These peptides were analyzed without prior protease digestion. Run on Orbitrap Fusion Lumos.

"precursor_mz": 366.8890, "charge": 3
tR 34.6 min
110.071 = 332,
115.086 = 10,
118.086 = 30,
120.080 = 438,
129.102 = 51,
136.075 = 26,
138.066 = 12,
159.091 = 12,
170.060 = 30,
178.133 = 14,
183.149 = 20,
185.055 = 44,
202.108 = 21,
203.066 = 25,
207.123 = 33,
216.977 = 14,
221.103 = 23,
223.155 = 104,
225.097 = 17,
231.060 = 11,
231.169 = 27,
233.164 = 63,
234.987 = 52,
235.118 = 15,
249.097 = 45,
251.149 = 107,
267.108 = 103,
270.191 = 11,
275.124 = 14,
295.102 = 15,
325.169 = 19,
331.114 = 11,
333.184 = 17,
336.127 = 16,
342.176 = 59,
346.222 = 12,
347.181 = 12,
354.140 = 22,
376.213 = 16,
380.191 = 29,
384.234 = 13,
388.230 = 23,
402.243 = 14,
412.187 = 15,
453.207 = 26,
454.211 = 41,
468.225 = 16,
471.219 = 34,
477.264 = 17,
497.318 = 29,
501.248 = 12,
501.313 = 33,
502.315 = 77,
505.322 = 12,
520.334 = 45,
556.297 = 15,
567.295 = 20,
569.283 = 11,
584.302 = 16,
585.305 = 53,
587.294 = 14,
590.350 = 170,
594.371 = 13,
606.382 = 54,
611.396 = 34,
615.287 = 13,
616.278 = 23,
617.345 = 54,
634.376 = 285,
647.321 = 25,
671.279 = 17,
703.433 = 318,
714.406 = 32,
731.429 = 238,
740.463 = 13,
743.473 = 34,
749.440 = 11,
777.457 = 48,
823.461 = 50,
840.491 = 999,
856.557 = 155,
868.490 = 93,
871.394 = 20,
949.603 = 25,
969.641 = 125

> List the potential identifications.
HLLRNPHLV
P(correct): 99%

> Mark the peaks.
| m/z | ion |
|---|---|
| 840.49 | a7 |
| 110.07 | immonium H |
| 703.43 | a6 |
| 634.38 | b5 |
| 731.43 | b6 |
| 251.15 | b2 |
| 223.16 | a2 |
| 868.49 | b7 |
| 606.38 | a5 |
| 617.35 | b5-NH3 |
| 520.33 | b4 |
| 714.41 | b6-NH3 |
| 118.09 | y1 |
| 497.32 | int. LLRN |
| 231.17 | y2 |
| 384.23 | int. LRN |
| 346.22 | b3-H2O |

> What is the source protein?
CASP8 and FADD-like apoptosis regulator (CFLAR, O15519, Homo sapiens), residues 82 to 90.

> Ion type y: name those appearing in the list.
y1 and y2.

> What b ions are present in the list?
b2, b4, b5, b6 and b7.

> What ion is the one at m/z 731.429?
The peak at m/z 731.429 is the ion b6, which here means the first 6 residues (HLLRNP), charge 1+.